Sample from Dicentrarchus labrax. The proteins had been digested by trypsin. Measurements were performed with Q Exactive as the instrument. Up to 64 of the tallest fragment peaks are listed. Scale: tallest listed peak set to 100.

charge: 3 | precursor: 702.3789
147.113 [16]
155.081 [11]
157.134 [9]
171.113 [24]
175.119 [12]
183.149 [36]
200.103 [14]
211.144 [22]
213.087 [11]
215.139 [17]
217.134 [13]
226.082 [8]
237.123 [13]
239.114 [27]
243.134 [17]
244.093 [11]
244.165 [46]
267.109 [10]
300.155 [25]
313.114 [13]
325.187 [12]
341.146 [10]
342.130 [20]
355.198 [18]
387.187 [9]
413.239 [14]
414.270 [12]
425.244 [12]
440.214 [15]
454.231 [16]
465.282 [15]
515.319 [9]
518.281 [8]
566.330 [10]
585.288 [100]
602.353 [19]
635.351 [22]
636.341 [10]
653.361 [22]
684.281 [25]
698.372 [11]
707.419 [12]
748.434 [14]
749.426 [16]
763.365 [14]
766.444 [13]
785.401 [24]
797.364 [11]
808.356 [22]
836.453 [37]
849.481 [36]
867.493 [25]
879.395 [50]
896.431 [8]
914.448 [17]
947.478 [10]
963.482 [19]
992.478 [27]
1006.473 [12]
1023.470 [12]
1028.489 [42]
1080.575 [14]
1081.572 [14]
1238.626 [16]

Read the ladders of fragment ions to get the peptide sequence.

Precursor (3+) at m/z 702.3789: neutral mass 2104.115 Da.

y series, C-terminal end first, starting from the mass of water plus a proton (19.018):
y1 147.113: +128.095 = K
y2 244.165: +97.052 = P
y? 585.288: +341.123 = an unresolved gap
y? 698.372: +113.084 = L/I
y? 785.401: +87.029 = S
y? 914.448: +129.047 = E
y? 1028.489: +114.041 = N
y? 1238.626: +210.137 = tentatively L/I + P, order unknown
From the last y ion to the intact peptide (MH+): 866.50 = an unresolved gap

b ladder, read from the N-terminal end, beginning with a proton (1.007):
b2 239.114: +238.107 = tentatively H + T, order unknown
b4 465.282: +226.168 = a gap consistent with L/I + L/I
b5 566.330: +101.048 = T
b6 653.361: +87.031 = S
b7 766.444: +113.083 = L/I
b8 867.493: +101.049 = T

These steps get as far as (238.107 Da)(226.168 Da)TSLT(210.137 Da)NESL(341.123 Da)PK, leaving the gaps open. Mass does not tell L from I, so L stands for either.

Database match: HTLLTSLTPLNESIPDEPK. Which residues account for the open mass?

HT weighs 238.107, for the gap of 238.107.
LL weighs 226.168, for the gap of 226.168.
PL weighs 210.137, for the gap of 210.137.
PDE weighs 341.122, for the gap of 341.123.
The peptide's calculated mass is 2104.105 Da.

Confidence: confident
Annotated peaks:
585.288: y5
244.165: y2
1028.489: y9
183.149: int. PL-CO
849.481: b8-H2O
239.114: b2
867.493: b8
785.401: y7
211.144: int. PL
635.351: b6-H2O
653.361: b6
342.130: int. PDE
355.198: y3-H2O
215.139: int. TL
914.448: y8
454.231: int. PLNE
147.113: y1
1238.626: y11
465.282: b4
748.434: b7-H2O
766.444: b7
325.187: int. PLN
425.244: b8-H2O²⁺
698.372: y6
213.087: int. PD
244.093: int. NE
566.330: b5
896.431: y8-H2O
226.082: int. NE-H2O
Looks chimeric with: GAALDVHETEPFSFSTGPLK (3+), giving b3 200.103, y4 414.270, y5 515.319, y6 602.353, y8 836.453, b10 1023.470, y10 1080.575